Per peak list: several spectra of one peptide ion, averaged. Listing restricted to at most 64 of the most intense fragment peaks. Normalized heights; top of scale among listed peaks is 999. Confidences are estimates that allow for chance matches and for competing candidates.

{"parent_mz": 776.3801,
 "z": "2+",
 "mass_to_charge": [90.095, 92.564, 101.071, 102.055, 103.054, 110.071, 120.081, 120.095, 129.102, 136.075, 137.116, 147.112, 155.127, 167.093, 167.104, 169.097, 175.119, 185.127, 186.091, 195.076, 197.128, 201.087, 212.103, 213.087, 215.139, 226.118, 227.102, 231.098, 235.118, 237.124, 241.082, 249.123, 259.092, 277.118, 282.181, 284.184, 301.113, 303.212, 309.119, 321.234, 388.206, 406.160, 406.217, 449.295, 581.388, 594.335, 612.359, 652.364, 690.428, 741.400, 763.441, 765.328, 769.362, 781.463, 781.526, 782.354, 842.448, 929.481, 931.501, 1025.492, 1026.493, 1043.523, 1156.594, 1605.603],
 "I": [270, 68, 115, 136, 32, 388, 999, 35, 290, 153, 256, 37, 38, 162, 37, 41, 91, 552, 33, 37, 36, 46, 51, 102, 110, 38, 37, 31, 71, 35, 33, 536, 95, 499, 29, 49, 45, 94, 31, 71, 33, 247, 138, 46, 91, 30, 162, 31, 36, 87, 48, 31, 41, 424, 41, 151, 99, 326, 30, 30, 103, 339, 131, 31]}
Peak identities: 175.12 y1 +R; 277.12 b2 +FE; 406.16 b3 +E; 249.12 a2; 101.07 immonium Q; 102.06 immonium E; 120.08 immonium F; 136.08 immonium Y
Rank 1: FEELNSTEYQK[Label:13C(6)15N(2)]R
Posterior probability: 0.90
PTMs: a heavy SILAC label on K11; Molecular formula: C61[13C]6H102N16[15N]2O24; Cleavages seen: 3 of 11; Protein match: Energy-dependent translational throttle protein EttA (ettA, P0A9W3); Position in protein: 294-305

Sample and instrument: organism=Escherichia coli. The spectra were recorded with HCD fragmentation.